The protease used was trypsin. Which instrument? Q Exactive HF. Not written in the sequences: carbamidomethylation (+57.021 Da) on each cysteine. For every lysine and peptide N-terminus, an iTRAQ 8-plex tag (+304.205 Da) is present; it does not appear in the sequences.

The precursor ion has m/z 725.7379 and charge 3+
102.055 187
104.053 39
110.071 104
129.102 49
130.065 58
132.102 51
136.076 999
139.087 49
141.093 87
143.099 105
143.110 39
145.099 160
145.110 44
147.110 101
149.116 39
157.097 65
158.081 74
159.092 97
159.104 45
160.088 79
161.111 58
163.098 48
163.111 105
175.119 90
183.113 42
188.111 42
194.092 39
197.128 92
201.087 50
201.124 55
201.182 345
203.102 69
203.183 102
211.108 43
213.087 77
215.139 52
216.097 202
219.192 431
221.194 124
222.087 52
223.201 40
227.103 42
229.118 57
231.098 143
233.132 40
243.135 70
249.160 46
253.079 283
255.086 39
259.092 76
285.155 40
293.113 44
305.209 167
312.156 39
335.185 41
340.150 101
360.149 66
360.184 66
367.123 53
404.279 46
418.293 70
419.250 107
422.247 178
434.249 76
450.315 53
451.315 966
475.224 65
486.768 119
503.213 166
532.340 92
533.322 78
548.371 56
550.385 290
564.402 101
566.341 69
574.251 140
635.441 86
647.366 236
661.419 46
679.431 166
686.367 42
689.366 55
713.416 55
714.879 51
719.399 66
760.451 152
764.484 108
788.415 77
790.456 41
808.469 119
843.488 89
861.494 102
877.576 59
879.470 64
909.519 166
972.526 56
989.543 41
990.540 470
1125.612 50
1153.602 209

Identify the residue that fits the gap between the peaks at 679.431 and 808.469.
Spacing 129.038 -> glutamate (E), residue mass 129.043.

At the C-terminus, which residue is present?
Lysine (K)

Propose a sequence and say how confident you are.
NIDLTEYLTEEVK (prob. 99%)

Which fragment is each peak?
136.076 Imm-Y | 451.315 y1 | 990.540 b6 | 550.385 y2 | 647.366 b3 | 1153.602 b7 | 102.055 Imm-E | 679.431 y3 | 909.519 y5 | 760.451 b4 | 808.469 y4 | 419.250 b1 | 861.494 b5 | 532.340 b2 | 843.488 b5-H2O | 972.526 b6-H2O | 1125.612 a7 | 661.419 y3-H2O | 790.456 y4-H2O

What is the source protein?
ubiquitinyl hydrolase 1 (C7M84_002164, A0A423TRR2), residues 411 to 423; it is shared, with other genes numbering 1.